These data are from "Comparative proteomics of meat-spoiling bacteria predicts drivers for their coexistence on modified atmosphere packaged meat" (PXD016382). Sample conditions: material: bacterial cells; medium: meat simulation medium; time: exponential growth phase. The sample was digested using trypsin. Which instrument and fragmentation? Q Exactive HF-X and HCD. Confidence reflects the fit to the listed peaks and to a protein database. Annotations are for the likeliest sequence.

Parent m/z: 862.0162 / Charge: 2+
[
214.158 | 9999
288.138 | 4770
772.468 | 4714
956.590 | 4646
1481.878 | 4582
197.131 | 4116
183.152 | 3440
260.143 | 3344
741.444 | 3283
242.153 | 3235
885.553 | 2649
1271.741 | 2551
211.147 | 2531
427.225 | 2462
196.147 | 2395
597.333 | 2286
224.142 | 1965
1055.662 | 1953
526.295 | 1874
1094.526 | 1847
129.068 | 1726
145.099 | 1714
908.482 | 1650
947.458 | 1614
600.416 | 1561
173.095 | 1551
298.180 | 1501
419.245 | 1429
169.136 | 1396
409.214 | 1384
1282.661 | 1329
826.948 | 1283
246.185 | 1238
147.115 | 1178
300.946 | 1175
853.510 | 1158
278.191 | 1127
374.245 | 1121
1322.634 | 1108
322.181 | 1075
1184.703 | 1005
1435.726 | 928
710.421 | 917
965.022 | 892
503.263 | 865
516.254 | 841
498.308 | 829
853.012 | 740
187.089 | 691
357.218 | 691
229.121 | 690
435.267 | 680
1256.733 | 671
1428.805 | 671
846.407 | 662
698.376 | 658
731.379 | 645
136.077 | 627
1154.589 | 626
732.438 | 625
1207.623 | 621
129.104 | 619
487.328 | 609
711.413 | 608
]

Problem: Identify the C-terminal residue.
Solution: K (lysine).

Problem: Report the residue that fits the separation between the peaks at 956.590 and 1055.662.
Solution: Taking the difference yields 99.072, in agreement with valine (V), residue mass 99.068.

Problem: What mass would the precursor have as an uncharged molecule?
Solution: 1722.018 Da, from (m/z − 1.00728) × 2.

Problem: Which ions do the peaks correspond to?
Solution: y1 at 147.12; y2 at 246.19; y3 at 374.25; y4 at 487.33; y5 at 600.42; y7 at 772.47; y8 at 885.55; y9 at 956.59; y10 at 1055.66; y11 at 1184.70; y12 at 1271.74; y14 at 1481.88; y14^2+ at 741.44; b2 at 242.15; y1-H2O at 129.10; y3-NH3 at 357.22; y14-H2O^2+ at 732.44; b2-H2O at 224.14; b3-NH3 at 322.18; b4-NH3 at 435.27; a2 at 214.16; precursor-H2O^2+ at 853.01; precursor-NH3^2+ at 853.51; internal IP-CO at 183.15; internal IP at 211.15; internal EV at 229.12; internal PLS at 298.18; internal PLSE at 427.23; internal PLSEV at 526.30; internal PLSEVA at 597.33

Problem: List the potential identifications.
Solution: QIPLSEVAIGDLLQVK
Confidence: 99%
Likely co-fragmented peptide: TWLDLFTDEVNQNK [z=2] - b2 at 288.14; y4 at 503.26; b4 at 516.25; y6 at 731.38; y7 at 846.41; y8 at 947.46; y9 at 1094.53; y11 at 1322.63; y12 at 1435.73